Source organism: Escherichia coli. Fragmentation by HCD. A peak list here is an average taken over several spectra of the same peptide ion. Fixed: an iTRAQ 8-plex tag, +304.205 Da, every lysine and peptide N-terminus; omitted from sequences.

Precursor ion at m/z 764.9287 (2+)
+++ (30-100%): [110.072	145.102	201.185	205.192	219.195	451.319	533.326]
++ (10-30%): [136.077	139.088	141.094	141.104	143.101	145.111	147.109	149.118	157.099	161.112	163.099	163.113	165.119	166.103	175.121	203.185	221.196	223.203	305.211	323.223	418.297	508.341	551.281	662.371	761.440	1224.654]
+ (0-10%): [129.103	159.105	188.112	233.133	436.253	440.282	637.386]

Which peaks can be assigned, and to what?
305.211 (intact tag) | 418.297 (b1) | 451.319 (y1) | 508.341 (y2) | 533.326 (b2) | 637.386 (y3) | 662.371 (b3) | 761.440 (b4)

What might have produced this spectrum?
LDEVMEGK [99%]

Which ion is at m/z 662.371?
m/z 662.371: b3, the first 3 residues (LDE), charge 1+.

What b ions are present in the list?
b1, b2, b3 and b4.